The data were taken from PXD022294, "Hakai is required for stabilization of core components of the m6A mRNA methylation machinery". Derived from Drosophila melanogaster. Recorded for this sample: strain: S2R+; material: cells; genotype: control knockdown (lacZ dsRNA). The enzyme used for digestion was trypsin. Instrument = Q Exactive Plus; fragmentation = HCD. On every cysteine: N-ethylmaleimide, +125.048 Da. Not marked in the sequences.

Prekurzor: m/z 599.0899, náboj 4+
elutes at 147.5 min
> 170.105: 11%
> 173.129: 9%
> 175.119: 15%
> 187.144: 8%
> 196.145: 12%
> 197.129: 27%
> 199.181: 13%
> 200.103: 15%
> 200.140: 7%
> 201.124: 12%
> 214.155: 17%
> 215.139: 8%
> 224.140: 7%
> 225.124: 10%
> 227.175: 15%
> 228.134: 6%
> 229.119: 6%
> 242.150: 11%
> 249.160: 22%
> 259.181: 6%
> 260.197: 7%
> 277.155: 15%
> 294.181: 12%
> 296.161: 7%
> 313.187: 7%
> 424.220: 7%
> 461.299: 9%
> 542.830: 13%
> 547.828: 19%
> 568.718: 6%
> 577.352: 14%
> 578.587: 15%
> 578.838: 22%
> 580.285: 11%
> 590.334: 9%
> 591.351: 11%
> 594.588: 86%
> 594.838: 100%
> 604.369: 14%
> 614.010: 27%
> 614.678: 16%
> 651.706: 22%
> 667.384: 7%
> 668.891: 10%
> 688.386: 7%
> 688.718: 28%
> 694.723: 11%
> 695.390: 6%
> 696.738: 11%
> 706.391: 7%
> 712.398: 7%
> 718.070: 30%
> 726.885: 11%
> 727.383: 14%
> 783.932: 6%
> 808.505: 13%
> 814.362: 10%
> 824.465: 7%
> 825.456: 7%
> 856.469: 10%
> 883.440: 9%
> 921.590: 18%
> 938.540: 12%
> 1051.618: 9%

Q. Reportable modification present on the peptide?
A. Yes, the peptide is modified: oxidation on M8.

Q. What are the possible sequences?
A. {"QLAQIKEM(ox)VELPLRHPSLFK": "very high, 99%"}

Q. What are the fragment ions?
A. internal SL-CO at 173.129, internal AQ at 200.103, internal SL at 201.124, a2+ at 214.155, b2-H2O+ at 224.140, b2-NH3+ at 225.124, internal VE at 229.119, b2+ at 242.150, y2-NH3+ at 277.155, y2+ at 294.181, b3-NH3+ at 296.161, b3+ at 313.187, b4-NH3+ at 424.220, y9++ at 547.828, y5+ at 591.351, precursor-H2O++++ at 594.588, precursor-NH3++++ at 594.838, y10++ at 604.369, y15+++ at 614.010, y16+++ at 651.706, y11++ at 668.891, internal PLRHPS at 688.386, y18+++ at 718.070, b14-H2O++ at 824.465, y14++ at 856.469